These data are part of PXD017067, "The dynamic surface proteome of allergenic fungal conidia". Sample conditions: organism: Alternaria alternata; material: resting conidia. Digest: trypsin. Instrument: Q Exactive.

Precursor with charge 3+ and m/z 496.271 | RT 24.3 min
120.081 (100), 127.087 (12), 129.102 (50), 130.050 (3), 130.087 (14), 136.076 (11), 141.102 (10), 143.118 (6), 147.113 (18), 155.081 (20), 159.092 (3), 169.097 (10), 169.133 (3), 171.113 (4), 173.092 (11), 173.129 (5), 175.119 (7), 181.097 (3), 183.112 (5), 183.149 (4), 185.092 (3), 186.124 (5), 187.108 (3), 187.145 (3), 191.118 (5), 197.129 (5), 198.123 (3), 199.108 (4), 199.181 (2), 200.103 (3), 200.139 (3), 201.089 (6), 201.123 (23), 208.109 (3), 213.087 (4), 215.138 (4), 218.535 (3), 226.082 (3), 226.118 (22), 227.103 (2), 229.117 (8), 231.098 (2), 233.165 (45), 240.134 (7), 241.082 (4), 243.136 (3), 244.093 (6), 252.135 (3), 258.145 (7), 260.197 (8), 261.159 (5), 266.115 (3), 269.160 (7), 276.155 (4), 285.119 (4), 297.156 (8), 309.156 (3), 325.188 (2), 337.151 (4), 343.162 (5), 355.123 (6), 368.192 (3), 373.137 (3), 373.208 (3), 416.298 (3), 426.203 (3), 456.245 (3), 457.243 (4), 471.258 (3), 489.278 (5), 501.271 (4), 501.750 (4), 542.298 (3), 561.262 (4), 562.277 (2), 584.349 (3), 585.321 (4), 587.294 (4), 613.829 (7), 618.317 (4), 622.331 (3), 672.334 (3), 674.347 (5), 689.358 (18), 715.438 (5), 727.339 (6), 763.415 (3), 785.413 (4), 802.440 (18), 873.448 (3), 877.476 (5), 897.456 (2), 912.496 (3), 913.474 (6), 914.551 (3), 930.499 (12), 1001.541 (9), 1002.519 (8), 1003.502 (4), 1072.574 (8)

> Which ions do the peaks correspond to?
m/z 147.11: y1
m/z 276.16: y2
m/z 489.28: y4
m/z 618.32: y5
m/z 689.36: y6
m/z 802.44: y7
m/z 930.50: y8
m/z 1001.54: y9
m/z 501.27: y9^2+
m/z 1072.57: y10
m/z 585.32: y11^2+
m/z 613.83: y12^2+
m/z 261.16: b2
m/z 129.10: y1-H2O
m/z 130.09: y1-NH3
m/z 258.15: y2-H2O
m/z 672.33: y6-NH3
m/z 785.41: y7-NH3
m/z 912.50: y8-H2O
m/z 913.47: y8-NH3
m/z 457.24: y8-NH3^2+
m/z 233.17: a2
m/z 127.09: int GP-CO
m/z 141.10: int PA-CO
m/z 143.12: int IG-CO
m/z 155.08: int GP
m/z 169.10: int PA
m/z 171.11: int IG
m/z 173.09: int AE-CO
m/z 200.10: int AQ
m/z 201.09: int AE
m/z 226.12: int GPA
m/z 240.13: int PAA
m/z 297.16: int GPAA
m/z 368.19: int PAAQ
m/z 120.08: imm(F)

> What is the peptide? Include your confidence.
FIGPAAQLAERGEK, 99%

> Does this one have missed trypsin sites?
The chain stayed uncut after R11, which makes 1.

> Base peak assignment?
m/z 120.081 is identified as imm(F), representing the immonium ion of phenylalanine.